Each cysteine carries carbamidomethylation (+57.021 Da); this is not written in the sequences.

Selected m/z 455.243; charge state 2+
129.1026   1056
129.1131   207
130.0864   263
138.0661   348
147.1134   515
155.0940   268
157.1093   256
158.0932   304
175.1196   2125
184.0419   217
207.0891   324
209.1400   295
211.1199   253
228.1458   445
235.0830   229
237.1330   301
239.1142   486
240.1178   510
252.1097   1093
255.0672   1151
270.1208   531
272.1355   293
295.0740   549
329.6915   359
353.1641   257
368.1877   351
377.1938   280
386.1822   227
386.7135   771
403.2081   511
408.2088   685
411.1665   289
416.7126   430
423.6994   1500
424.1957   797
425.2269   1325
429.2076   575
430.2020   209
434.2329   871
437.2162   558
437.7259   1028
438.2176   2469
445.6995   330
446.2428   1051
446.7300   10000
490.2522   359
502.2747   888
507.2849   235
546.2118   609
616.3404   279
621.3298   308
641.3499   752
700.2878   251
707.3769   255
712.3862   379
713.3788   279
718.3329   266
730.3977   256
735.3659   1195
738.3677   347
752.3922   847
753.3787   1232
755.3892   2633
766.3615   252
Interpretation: HNRVNNR, almost certain, 99%
Modifications: none | Bond coverage: 6 of 6 | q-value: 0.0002 | Source protein: Sulfhydryl oxidase (qsox1, A0A8C4HSY1) | Protein's organism: Dicentrarchus labrax
Assignments:
* 175.1196 = y1
* 403.2081 = y3
* 502.2747 = y4
* 329.6915 = y5^2
* 386.7135 = y6^2
* 252.1097 = b2
* 408.2088 = b3
* 507.2849 = b4
* 621.3298 = b5
* 735.3659 = b6
* 368.1877 = b6^2
* 157.1093 = y1-H2O
* 158.0932 = y1-NH3
* 272.1355 = y2-NH3
* 386.1822 = y3-NH3
* 641.3499 = y5-NH3
* 755.3892 = y6-NH3
* 235.0830 = b2-NH3
* 490.2522 = b4-NH3
* 707.3769 = a6
* 446.2428 = p-H2O^2
* 446.7300 = p-NH3^2
* 129.1131 = Imm-R

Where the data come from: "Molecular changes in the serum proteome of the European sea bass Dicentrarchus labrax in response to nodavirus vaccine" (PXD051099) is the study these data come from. The sample was prepared from Dicentrarchus labrax. The sample: material: blood serum. Protease for the digest: trypsin. Analysis was carried out on Orbitrap Exploris 480.